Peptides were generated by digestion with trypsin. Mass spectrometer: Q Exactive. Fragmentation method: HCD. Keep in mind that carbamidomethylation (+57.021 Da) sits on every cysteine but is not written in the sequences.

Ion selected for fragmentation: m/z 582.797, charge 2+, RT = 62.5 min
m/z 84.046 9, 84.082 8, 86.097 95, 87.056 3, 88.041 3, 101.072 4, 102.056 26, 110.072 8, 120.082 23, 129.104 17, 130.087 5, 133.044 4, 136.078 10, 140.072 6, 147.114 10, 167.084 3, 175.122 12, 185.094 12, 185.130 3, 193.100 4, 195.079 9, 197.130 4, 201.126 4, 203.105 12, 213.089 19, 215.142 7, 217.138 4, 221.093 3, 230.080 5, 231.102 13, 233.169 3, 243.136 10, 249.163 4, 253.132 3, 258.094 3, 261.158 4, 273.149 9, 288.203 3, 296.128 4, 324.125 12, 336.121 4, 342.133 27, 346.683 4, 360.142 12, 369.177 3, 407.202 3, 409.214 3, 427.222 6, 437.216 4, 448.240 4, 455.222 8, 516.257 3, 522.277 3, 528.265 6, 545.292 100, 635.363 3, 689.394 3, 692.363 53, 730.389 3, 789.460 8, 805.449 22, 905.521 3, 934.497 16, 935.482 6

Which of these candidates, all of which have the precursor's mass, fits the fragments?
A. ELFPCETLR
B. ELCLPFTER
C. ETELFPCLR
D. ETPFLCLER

ETELFPCLR, listed as C.

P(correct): 99%
Ions assigned:
| m/z | ion |
|---|---|
| 84.05 | imm E-H2O |
| 86.10 | imm L/I |
| 102.06 | a1 |
| 120.08 | imm F |
| 133.04 | imm C(cam) |
| 175.12 | y1 |
| 203.11 | a2 |
| 213.09 | b2-H2O |
| 215.14 | int(EL-CO) |
| 231.10 | b2 |
| 243.14 | int(EL) |
| 258.09 | int(PC) |
| 273.15 | y4(2+) |
| 288.20 | y2 |
| 342.13 | b3-H2O |
| 346.68 | y5(2+) |
| 360.14 | b3 |
| 448.24 | y3 |
| 455.22 | b4-H2O |
| 528.27 | y4-NH3 |
| 545.29 | y4 |
| 692.36 | y5 |
| 805.45 | y6 |
| 934.50 | y7 |